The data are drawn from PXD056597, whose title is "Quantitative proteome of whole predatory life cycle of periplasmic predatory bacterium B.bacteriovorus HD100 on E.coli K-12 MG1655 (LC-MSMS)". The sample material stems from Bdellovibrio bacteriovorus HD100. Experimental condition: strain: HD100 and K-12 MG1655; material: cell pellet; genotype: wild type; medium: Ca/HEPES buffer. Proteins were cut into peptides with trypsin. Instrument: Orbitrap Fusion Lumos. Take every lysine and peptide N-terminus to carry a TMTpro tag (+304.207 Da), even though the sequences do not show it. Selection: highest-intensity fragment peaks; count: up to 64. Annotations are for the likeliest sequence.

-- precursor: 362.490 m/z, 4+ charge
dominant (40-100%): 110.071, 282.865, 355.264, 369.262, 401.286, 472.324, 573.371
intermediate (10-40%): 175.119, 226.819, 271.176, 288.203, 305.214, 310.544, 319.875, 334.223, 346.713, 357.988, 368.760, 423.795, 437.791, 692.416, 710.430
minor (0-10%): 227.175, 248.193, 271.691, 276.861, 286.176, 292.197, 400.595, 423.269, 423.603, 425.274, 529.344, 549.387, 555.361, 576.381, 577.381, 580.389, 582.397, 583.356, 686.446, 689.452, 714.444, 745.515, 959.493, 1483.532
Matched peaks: {"Imm-H": 110.071, "y(1)": 175.119, "internal LI": 227.175, "y(2)-NH3": 271.176, "internal TAL": 286.176, "y(2)": 288.203, "b(2) 3+": 292.197, "cleaved tag": 305.214, "y(6)-H2O 2+": 346.713, "parent-H2O 4+": 357.988, "b(1) 2+": 369.262, "y(3)": 401.286, "b(2) 2+": 437.791, "y(4)": 472.324, "y(5)-H2O": 555.361, "y(5)": 573.371, "y(6)-H2O": 692.416, "y(6)": 710.430}
Best candidate: KHTALIR
Conf.: high
Modifications: only the fixed ones
Intensity explained: 63%
Cleavages seen: 6 of 6
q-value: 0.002
Taxon: Bdellovibrio bacteriovorus